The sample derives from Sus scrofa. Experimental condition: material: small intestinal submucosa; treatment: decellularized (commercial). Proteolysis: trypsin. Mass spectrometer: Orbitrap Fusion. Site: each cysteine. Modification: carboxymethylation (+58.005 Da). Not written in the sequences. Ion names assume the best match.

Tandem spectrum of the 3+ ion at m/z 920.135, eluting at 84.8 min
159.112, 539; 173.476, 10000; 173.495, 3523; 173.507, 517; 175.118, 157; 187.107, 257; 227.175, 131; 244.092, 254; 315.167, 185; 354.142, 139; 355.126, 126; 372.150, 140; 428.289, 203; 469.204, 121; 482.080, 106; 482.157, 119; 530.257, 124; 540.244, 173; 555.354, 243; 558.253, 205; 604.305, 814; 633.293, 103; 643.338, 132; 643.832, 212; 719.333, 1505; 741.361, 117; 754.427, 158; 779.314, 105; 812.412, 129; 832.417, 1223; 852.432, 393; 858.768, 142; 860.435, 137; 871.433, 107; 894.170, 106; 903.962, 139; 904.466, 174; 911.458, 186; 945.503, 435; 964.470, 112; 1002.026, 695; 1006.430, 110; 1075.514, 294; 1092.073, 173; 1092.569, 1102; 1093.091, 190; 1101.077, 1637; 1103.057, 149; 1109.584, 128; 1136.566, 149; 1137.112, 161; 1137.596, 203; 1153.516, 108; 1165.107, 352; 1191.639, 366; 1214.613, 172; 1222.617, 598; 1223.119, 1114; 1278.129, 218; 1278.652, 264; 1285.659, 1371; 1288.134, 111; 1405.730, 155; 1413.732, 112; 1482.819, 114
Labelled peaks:
y1 +R 175.118
y6 604.305
y7 +D 719.333
y8 +I 832.417
y9 +L 945.503
y10 +F 1092.569
y11 +V 1191.639
y13 +DV 1405.730
y17++ 903.962
y19++ +PV 1002.026
y21++ +PT 1101.077
y23++ +GA 1165.107
y24++ +N[+0.9840] 1222.617
b2 +SV 187.107
b3 +Q 315.167
b6 +N[+0.9840]GA 558.253
y5-NH3 530.257
y21-H2O++ 1092.073
y25-NH3++ 1278.129
b5-H2O 469.204
b6-H2O 540.244
a2 159.112
int(N[+0.9840]GA) 244.092
int(QN[+0.9840]GA) 372.150
y17++ isotope 904.466
y24++ isotope 1223.119
Call: SVQN[+0.9840]GAPTPVSGEKDVVFLIDGSEGVR
Reliability: 99%
Mods: deamidation on N4
Molecular formula: C119H192N32O43
Residues the ladder does not order: S1-V2, G5-A6, P7-T8, P9-V10, S11-K14, D15-V16, G22-V26